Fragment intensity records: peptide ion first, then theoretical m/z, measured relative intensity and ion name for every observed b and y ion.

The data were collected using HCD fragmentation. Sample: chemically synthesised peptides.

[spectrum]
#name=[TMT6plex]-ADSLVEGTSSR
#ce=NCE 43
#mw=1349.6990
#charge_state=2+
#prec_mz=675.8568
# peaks
peak_mz = 175.12, h = 709, label = y1
peak_mz = 262.15, h = 150, label = y2
peak_mz = 301.21, h = 310, label = b1
peak_mz = 349.18, h = 80, label = y3
peak_mz = 416.23, h = 889, label = b2
peak_mz = 450.23, h = 70, label = y4
peak_mz = 503.27, h = 749, label = b3
peak_mz = 507.25, h = 729, label = y5
peak_mz = 616.35, h = 999, label = b4
peak_mz = 636.29, h = 100, label = y6
peak_mz = 715.42, h = 500, label = b5
peak_mz = 735.36, h = 80, label = y7
peak_mz = 844.46, h = 210, label = b6
peak_mz = 848.45, h = 70, label = y8
peak_mz = 901.48, h = 120, label = b7
peak_mz = 935.48, h = 460, label = y9
peak_mz = 1002.53, h = 30, label = b8
peak_mz = 1050.51, h = 80, label = y10

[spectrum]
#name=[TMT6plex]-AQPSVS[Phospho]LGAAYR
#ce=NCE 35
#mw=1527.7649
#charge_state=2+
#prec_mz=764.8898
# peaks
peak_mz = 175.12, h = 420, label = y1
peak_mz = 301.21, h = 809, label = b1
peak_mz = 338.18, h = 60, label = y2
peak_mz = 409.22, h = 80, label = y3
peak_mz = 429.27, h = 999, label = b2
peak_mz = 480.26, h = 60, label = y4
peak_mz = 526.32, h = 20, label = b3
peak_mz = 537.28, h = 150, label = y5
peak_mz = 613.35, h = 130, label = b4
peak_mz = 650.36, h = 200, label = y6
peak_mz = 712.42, h = 60, label = b5

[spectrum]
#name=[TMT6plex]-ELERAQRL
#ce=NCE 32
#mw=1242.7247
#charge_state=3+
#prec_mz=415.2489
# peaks
peak_mz = 132.10, h = 200, label = y1
peak_mz = 244.15, h = 40, label = y4^2
peak_mz = 288.20, h = 120, label = y2
peak_mz = 322.20, h = 480, label = y5^2
peak_mz = 359.21, h = 919, label = b1
peak_mz = 379.22, h = 629, label = b4^2
peak_mz = 386.72, h = 330, label = y6^2
peak_mz = 414.74, h = 220, label = b5^2
peak_mz = 416.26, h = 440, label = y3
peak_mz = 443.27, h = 460, label = y7^2
peak_mz = 472.30, h = 879, label = b2
peak_mz = 478.77, h = 450, label = b6^2
peak_mz = 487.30, h = 999, label = y4
peak_mz = 601.34, h = 519, label = b3